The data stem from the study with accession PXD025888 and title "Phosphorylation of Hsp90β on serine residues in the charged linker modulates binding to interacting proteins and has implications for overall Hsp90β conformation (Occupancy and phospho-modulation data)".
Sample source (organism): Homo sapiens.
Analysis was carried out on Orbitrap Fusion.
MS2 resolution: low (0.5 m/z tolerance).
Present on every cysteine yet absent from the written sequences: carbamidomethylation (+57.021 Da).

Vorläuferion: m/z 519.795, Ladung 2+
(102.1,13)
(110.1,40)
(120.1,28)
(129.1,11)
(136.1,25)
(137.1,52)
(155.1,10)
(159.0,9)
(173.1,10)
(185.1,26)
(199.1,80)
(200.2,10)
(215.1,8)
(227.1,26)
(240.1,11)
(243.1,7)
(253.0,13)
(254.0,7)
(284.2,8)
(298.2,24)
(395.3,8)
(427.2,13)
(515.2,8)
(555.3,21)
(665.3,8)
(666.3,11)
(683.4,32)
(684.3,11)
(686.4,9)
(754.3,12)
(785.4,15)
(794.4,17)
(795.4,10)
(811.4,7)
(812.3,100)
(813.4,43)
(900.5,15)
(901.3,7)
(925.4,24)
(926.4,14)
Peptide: LLEQQELR[Label:13C(6)15N(4)] (confidence 99%)
Formula: C38[13C]6H77N9[15N]4O15
Theoretical neutral mass: 1037.5745 Da
Protein's organism: Homo sapiens
Precursor neutral mass: 1037.575 Da
Ion assignments: 185.1 y1, 199.1 a2, 227.1 b2, 298.2 y2, 427.2 y3, 555.3 y4, 665.3 y5-H2O, 666.3 y5-NH3, 683.4 y5, 684.3 y5 13C, 794.4 y6-H2O, 795.4 y6-H2O 13C, 812.3 y6, 813.4 y6 13C, 925.4 y7, 926.4 y7 13C